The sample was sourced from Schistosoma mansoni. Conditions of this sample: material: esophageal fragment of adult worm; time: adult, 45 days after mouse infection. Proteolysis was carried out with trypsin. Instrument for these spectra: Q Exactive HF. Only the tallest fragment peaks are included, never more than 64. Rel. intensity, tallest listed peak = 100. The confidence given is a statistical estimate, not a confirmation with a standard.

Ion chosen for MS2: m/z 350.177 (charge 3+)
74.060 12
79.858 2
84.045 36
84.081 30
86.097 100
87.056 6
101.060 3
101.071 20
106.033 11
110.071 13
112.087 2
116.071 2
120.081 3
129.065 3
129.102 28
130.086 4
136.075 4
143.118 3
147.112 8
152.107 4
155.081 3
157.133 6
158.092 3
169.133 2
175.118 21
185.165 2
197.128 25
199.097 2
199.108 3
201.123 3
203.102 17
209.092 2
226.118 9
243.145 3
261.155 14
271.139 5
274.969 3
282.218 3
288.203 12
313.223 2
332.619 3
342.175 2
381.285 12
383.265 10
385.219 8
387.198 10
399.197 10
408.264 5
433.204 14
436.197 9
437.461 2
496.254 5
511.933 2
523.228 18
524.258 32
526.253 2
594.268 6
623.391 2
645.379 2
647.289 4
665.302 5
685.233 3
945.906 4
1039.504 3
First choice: GAAAIAASC(cam)TR (99%)
PTMs: carbamidomethylation on C9 | Molecular formula: C41H73N15O15S | Intensity explained: 35% | Bond coverage: 8 of 10 | Protein match: Hexokinase (Q26609) | Residues: 439-449 | Species: Schistosoma mansoni | Observed mass: 1047.509 Da
Peaks accounted for:
74.06,T immonium
86.10,L/I immonium
101.07,a2
112.09,R-NH3 immonium
129.07,b2
158.09,y1-NH3
175.12,y1
243.15,a4
271.14,b4
436.20,y3
496.25,y10++
523.23,y4
594.27,y5
647.29,y6-H2O
665.30,y6